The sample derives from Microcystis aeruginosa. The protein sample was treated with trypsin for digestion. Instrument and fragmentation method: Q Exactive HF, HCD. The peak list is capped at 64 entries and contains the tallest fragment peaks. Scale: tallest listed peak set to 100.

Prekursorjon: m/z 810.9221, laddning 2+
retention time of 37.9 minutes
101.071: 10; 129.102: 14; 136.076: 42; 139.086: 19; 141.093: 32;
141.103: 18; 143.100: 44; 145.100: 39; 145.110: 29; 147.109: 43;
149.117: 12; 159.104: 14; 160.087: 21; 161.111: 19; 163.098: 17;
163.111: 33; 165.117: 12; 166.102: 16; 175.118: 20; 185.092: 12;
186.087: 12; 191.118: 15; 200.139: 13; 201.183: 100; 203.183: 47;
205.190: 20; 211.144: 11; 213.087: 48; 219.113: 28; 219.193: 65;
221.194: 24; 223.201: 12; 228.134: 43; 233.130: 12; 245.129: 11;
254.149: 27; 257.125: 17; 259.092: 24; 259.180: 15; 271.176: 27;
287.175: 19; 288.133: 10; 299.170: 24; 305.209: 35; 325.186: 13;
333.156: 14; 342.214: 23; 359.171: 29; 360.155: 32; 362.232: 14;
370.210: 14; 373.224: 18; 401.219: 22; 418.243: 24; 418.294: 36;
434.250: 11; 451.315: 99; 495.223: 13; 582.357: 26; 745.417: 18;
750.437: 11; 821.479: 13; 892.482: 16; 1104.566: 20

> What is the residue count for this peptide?
The peptide has 12 residues.

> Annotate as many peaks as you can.
y1 +K(itraq8) (451.315) | y2 +M (582.357) | y3 +Y (745.417) | y4 +F (892.482) | y6 +PD (1104.566) | b3 +GGL (228.134) | a3 (200.139) | imm(Y) (136.076) | intact tag (305.209)

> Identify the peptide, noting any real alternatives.
GGLFAAPDFYMK(itraq8) [high, 98%]

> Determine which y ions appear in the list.
y1, y2, y3, y4 and y6.

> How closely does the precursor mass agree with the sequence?
Calc. m/z 810.9235, error -1.7 ppm.

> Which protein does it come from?
D-fructose 1,6-bisphosphatase class 2/sedoheptulose 1,7-bisphosphatase (MAE_30020, B0JKN5), residues 122 to 133.